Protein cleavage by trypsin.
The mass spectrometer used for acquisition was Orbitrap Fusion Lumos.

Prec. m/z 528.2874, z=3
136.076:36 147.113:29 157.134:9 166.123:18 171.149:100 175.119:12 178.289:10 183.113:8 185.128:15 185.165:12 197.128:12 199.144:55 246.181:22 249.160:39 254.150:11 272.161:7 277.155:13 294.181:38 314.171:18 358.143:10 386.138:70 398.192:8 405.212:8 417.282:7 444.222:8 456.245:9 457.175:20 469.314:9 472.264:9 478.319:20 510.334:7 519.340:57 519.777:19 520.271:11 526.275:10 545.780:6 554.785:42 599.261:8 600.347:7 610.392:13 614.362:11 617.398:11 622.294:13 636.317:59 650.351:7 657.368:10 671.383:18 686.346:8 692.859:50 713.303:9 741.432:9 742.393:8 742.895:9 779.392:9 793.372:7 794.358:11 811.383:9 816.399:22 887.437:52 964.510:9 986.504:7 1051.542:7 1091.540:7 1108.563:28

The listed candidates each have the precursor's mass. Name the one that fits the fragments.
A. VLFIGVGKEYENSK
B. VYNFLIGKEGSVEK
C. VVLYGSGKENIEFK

Option: C; peptide: VVLYGSGKENIEFK. Totals of matched b and y ions: 2 for A, 2 for B and 13 for C.

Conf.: 0.99
Fragment annotation: y1 = 147.113; y2 = 294.181; y5 = 650.351; y6 = 779.392; y8 = 964.510; y9 = 1051.542; y9^2 = 526.275; y10 = 1108.563; y10^2 = 554.785; y11^2 = 636.317; y12^2 = 692.859; y13^2 = 742.393; b2 = 199.144; y2-NH3 = 277.155; y3-H2O = 405.212; y10-NH3 = 1091.540; y10-H2O^2 = 545.780; a2 = 171.149; imm(Y) = 136.076; y13^2 M+1 = 742.895